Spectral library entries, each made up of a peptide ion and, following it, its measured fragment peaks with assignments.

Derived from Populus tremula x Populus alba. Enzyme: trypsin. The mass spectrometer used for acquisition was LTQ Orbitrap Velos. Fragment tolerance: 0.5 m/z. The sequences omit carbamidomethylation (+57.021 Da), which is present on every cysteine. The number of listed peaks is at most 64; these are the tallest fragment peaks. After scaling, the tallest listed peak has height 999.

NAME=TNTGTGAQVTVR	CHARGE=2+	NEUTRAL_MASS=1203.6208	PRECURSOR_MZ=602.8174
m/z,Relative,Ion
248.17,76,
272.90,33,
274.15,41,y2
304.22,33,
317.37,27,b3
341.21,46,
356.15,35,b4-H2O
370.89,35,
375.25,163,y3
376.22,102,
408.24,49,
410.30,31,
451.09,66,
458.11,61,
466.13,114,
473.32,91,
486.48,223,y10-H2O++
489.43,258,
515.91,183,
550.50,368,
584.11,469,
585.17,999,
586.10,357,
588.15,397,
592.67,287,
593.70,984,precursor-H2O++
594.46,614,
656.53,36,y6-NH3
672.06,38,
686.48,38,
692.44,139,
694.13,209,
703.60,102,
711.86,52,
730.52,166,y7
731.63,59,y7 13C
743.37,88,
744.45,152,
795.64,66,
799.20,59,
812.52,97,b9-H2O
813.47,98,b9-NH3 or y8-H2O
815.48,56,
830.50,155,b9
831.65,158,y8
842.49,124,
888.57,83,y9
892.61,41,
896.60,37,
911.13,62,
957.55,281,
958.73,44,
971.56,39,y10-H2O
972.56,43,y10-NH3
977.54,64,
989.71,243,y10
990.71,129,y10 13C
1028.97,27,
1030.46,36,b11
1049.64,38,
1060.60,26,
1080.42,32,
1093.56,26,
1175.82,41,
Confidence: confident, 99%

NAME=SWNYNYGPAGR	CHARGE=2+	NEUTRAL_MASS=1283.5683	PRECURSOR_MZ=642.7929
m/z,Relative,Ion
232.07,50,y2
233.29,31,
241.15,63,
274.15,127,b2
281.05,33,
283.08,58,
287.20,44,
338.29,35,
344.24,38,
400.30,85,y4
428.37,41,
436.27,60,
457.27,360,y5
458.32,44,y5 13C
471.08,88,
490.25,48,
500.31,84,
511.08,56,
528.65,60,
547.61,65,
551.43,99,b4
556.97,999,
589.04,255,
600.23,230,
620.40,173,y6
624.15,355,
625.14,496,
631.47,206,
633.57,285,
634.35,241,
688.45,43,
713.93,52,
717.67,50,
734.52,158,y7
735.38,76,y7 13C
769.47,173,
792.60,72,
793.46,81,
811.43,75,b6-NH3
813.34,70,
827.61,83,
828.39,143,b6
849.18,70,
870.57,52,
875.48,54,
876.72,47,
897.57,144,y8
942.58,35,
943.67,45,
944.66,45,
974.59,62,
994.71,32,
999.53,464,
1000.55,292,
1011.51,194,y9
1012.60,94,y9 13C
1023.59,47,
1036.53,40,b9-NH3
1049.68,35,
1110.62,46,b10
1111.51,35,b10 13C
1112.76,35,
1137.67,31,
1138.67,46,
Confidence: confident, 99%